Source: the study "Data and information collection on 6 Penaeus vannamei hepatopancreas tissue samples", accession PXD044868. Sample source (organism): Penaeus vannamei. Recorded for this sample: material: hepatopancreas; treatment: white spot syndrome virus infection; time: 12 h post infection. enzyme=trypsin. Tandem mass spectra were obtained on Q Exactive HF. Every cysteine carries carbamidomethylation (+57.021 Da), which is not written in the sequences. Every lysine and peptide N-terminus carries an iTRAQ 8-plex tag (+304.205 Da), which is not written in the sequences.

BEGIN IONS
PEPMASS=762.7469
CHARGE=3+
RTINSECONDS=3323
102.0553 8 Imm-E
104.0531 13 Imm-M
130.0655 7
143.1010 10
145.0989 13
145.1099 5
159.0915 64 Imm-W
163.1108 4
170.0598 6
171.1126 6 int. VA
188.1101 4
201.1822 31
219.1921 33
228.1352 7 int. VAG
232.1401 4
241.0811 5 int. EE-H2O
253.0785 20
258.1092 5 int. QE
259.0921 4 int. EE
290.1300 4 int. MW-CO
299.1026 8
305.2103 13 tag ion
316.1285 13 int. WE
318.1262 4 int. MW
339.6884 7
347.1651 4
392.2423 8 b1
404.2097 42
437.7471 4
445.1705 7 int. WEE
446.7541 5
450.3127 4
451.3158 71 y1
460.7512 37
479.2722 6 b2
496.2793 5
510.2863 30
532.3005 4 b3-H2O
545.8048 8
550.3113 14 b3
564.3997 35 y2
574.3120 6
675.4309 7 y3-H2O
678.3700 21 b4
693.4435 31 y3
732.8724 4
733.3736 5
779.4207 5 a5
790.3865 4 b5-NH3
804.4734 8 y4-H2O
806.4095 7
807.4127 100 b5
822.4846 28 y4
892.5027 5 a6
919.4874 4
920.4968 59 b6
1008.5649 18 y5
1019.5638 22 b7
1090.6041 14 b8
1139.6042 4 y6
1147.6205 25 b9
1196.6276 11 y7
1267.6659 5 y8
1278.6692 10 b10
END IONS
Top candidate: SSAQEIVAGMWEELK, probability 0.99
Mods: only the fixed ones | Theoretical neutral mass: 2285.2187 Da | Share of listed intensity explained: 68% | Measured neutral mass: 2285.219 Da | Termini: one end was not made by the enzyme | Stretches of unproven order: none